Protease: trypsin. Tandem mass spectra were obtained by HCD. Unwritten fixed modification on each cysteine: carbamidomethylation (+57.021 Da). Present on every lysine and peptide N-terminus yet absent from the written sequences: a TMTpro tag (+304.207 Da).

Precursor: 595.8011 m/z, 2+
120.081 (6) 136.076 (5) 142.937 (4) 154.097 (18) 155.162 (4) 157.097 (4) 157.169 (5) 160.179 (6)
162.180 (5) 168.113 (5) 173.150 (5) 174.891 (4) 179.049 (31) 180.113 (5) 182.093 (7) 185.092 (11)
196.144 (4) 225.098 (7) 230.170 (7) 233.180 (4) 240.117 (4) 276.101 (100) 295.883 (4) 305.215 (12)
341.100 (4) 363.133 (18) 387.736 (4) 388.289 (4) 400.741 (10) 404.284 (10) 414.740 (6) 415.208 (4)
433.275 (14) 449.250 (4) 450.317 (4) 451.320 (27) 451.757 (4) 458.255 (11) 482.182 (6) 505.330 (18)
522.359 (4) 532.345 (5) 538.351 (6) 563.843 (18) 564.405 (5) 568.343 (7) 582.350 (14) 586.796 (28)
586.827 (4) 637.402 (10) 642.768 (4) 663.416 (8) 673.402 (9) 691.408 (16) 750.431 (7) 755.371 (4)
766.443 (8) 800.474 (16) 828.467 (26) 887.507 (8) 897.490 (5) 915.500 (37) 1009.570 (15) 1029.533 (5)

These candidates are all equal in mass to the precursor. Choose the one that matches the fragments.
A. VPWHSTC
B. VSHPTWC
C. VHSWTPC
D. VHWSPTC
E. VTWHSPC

Option E: VTWHSPC.

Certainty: secure, 98%
Fragment matches:
- y2, 276.101
- b5, 915.500
- y1, 179.049
- p-H2O++, 586.796
- b4, 828.467
- b2, 505.330
- y3, 363.133
- a4, 800.474
- b3, 691.408
- whole tag, 305.215
- b5++, 458.255
- internal SP, 185.092
- b1, 404.284
- b3-H2O, 673.402
- a3, 663.416
- a5, 887.507
- internal HS, 225.098
- b4++, 414.740
- y4-H2O, 482.182
- b5-H2O, 897.490
- b5-H2O++, 449.250
- internal SP-CO, 157.097